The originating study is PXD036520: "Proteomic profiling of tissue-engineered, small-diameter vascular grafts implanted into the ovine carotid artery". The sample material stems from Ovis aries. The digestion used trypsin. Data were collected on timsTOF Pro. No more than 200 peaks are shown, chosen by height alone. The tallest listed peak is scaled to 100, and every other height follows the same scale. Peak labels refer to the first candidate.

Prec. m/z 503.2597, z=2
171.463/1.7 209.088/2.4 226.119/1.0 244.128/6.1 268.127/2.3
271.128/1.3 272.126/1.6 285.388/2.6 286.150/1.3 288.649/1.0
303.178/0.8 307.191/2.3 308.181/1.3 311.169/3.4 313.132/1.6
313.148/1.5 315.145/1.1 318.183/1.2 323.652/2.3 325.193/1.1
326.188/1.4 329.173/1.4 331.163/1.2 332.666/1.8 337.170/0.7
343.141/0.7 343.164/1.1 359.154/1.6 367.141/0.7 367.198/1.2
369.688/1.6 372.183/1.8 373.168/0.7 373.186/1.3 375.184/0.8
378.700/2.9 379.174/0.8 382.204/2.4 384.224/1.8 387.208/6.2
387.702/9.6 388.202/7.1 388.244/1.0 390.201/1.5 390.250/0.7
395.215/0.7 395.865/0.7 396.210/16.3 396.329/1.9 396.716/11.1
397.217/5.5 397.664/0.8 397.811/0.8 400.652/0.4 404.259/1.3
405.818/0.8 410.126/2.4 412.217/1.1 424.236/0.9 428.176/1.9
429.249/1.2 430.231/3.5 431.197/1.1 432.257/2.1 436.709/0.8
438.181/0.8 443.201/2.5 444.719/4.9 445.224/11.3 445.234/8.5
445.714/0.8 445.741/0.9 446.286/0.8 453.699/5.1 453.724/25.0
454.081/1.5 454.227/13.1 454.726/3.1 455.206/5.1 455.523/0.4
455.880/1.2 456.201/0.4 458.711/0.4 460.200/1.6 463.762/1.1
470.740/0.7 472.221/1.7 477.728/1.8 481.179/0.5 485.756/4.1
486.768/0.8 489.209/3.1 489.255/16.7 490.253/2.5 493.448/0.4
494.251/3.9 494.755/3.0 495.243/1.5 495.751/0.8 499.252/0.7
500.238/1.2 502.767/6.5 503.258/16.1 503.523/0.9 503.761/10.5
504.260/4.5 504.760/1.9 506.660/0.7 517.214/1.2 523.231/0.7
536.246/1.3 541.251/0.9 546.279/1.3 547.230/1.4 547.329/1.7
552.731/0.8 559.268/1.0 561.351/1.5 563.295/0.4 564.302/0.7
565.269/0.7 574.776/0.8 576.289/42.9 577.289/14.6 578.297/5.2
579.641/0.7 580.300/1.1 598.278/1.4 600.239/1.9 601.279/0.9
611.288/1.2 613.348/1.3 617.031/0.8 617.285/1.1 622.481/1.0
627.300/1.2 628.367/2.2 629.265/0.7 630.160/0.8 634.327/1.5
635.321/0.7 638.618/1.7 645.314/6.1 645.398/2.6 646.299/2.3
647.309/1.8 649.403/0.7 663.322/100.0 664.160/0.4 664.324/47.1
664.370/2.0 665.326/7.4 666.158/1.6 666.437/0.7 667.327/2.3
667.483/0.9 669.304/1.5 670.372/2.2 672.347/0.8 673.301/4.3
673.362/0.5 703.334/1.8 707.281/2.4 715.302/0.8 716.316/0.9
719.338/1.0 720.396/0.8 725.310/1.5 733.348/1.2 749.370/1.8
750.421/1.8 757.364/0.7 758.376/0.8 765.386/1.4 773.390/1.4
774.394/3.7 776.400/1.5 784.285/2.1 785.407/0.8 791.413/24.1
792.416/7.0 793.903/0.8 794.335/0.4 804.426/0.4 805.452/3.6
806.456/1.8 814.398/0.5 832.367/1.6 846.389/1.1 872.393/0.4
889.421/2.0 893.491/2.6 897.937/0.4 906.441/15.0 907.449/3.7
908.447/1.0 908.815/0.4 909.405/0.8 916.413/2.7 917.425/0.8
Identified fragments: 303.18 y2 +QR, 489.26 y3 +W, 576.29 y4 +S, 288.65 y4 2+, 663.32 y5 +S, 791.41 y6 +K, 396.21 y6 2+, 906.44 y7 +D, 453.72 y7 2+, 430.23 b4, 703.33 b6 +SW, 286.15 y2-NH3, 559.27 y4-NH3, 645.31 y5-H2O, 646.30 y5-NH3, 323.65 y5-NH3 2+, 774.39 y6-NH3, 387.21 y6-H2O 2+, 387.70 y6-NH3 2+, 889.42 y7-NH3, 444.72 y7-H2O 2+, 412.22 b4-H2O, 499.25 b5-H2O, 500.24 b5-NH3, 343.16 b6-H2O 2+, 494.25 parent-H2O 2+, 503.26 parent 2+, 244.13 int. DK, 313.15 int. DKS-H2O, 315.15 int. WQ, 331.16 int. DKS, 489.21 int. SSWQ, 388.20 y6-NH3 2+ isotope, 454.23 y7 2+ isotope, 454.73 y7 2+ 2nd isotope, 494.76 parent-H2O 2+ isotope, 503.76 parent 2+ isotope, 504.26 parent 2+ 2nd isotope, 504.76 parent 2+ 3rd isotope, 577.29 y4 isotope, 578.30 y4 2nd isotope, 664.32 y5 isotope, 665.33 y5 2nd isotope, 792.42 y6 isotope, 907.45 y7 isotope, 908.45 y7 2nd isotope
Leading candidate: VDKSSWQR
Certainty: high, 99%
Monoisotopic mass: 1004.5039 Da; Error: +0.9 ppm; Intensity explained: 65%; Bonds covered: 6 of 7; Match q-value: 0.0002; Precursor neutral mass: 1004.505 Da